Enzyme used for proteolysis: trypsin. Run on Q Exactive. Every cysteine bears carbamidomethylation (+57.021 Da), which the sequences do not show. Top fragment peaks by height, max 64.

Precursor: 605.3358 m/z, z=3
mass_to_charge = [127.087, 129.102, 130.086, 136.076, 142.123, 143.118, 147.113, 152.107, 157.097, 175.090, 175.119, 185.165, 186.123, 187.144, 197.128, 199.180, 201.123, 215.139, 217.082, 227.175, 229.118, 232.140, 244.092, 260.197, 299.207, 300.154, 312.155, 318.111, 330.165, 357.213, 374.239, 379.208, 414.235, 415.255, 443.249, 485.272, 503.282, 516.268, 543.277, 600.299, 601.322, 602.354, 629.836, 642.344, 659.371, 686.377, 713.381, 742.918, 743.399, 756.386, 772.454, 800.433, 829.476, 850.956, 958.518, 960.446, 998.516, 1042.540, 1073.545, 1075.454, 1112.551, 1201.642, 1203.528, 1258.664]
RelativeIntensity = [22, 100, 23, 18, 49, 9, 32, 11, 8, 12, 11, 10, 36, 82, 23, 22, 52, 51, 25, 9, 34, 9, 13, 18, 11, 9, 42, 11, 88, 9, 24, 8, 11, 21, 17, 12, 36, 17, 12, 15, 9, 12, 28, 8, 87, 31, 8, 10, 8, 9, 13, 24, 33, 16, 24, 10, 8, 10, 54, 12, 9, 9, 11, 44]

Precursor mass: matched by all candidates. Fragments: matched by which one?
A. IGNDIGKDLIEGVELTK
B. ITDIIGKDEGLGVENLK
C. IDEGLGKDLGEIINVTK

ITDIIGKDEGLGVENLK, candidate B. For the b and y ions, the match counts are 2 for A, 22 for B and 5 for C.

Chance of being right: 99%
Identified fragments: 147.113 y1, 260.197 y2, 374.239 y3, 503.282 y4, 602.354 y5, 659.371 y6, 772.454 y7, 829.476 y8, 958.518 y9, 1073.545 y10, 1201.642 y11, 601.322 y11(2+), 1258.664 y12, 629.836 y12(2+), 686.377 y13(2+), 742.918 y14(2+), 800.433 y15(2+), 850.956 y16(2+), 215.139 b2, 330.165 b3, 443.249 b4, 1042.540 b10, 129.102 y1-18, 130.086 y1-17, 357.213 y3-17, 485.272 y4-18, 642.344 y6-17, 197.128 b2-18, 312.155 b3-18, 187.144 a2, 415.255 a4, 157.097 internal GV, 186.123 internal GK, 199.180 internal II-28, 201.123 internal DI-28, 217.082 internal TD, 227.175 internal II, 229.118 internal DI, 244.092 internal EN, 299.207 internal IGK, 300.154 internal EGL, 414.235 internal IGKD